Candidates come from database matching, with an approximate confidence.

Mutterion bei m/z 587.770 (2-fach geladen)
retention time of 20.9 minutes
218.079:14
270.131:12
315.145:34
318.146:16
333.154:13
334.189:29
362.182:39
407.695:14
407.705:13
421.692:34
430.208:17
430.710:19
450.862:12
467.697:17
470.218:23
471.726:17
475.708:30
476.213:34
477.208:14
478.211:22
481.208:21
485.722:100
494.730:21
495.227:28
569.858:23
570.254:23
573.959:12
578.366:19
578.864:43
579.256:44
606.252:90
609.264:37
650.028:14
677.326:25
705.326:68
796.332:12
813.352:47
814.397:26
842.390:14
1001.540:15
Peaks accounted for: y2-18 315.145, y2 333.154, a3 334.189, b3 362.182, b7^2 421.692, y3 470.218, y7^2 475.708, y7^2 M+1 476.213, b4 477.208, b8^2 485.722, precursor-17^2 579.256, b5 606.252, a6 677.326, b6 705.326, y6-17 796.332, y6 813.352
Matches:
1) (pyro)-QLHDEVHQW - 0.99
Elemental formula: C53H71N15O16
Share of listed intensity explained: 57%
Cleavages seen: 7 of 8
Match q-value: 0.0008
Taxon: Mus musculus
Precursor neutral mass: 1173.525 Da
Order not shown by the fragments: Q1-L2

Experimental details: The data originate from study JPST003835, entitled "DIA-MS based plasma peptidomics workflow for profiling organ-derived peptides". The sample material stems from Mus musculus. Experimental condition: material: pancreas; extract: endogenous peptide extract. Digestion enzyme: none used. Acquisition instrument: timsTOF HT.